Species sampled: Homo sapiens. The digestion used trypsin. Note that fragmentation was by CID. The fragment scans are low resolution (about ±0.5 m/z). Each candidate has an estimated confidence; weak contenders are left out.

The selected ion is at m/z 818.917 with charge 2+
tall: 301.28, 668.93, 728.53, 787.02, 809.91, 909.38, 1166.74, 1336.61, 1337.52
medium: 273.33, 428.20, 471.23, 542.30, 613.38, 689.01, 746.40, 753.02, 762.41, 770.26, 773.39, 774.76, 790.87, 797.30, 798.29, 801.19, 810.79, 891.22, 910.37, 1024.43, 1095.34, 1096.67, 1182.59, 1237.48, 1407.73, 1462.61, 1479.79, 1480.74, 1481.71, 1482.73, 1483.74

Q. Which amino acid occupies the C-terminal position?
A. R = arginine.

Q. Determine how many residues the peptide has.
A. 15 residues in total.

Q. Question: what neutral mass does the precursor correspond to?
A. (m/z − 1.00728) × 2 = 1635.819 Da.

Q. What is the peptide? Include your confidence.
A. (+229.16)-APGSADYGFAPAAGR - 0.99

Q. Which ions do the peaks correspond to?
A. a1+ 273.33; b1+ 301.28; y5+ 471.23; y6+ or b4+ 542.30; b5+ 613.38; y14++ 668.93; b6+ 728.53; y8+ 746.40; precursor-H2O++ 809.91; b7+ 891.22; y9+ 909.38; y9+ isotope 910.37; y10+ 1024.43; y11+ or b9+ 1095.34; b10+ 1166.74; y12+ 1182.59; y14+ 1336.61; y14+ isotope 1337.52; b14+ 1462.61

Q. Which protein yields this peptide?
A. Uncharacterized protein C6orf132 (C6orf132, Q5T0Z8), residues 1136 to 1150.

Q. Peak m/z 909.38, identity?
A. Peak m/z 909.38 -> y9+: the last 9 residues (YGFAPAAGR), charge 1+.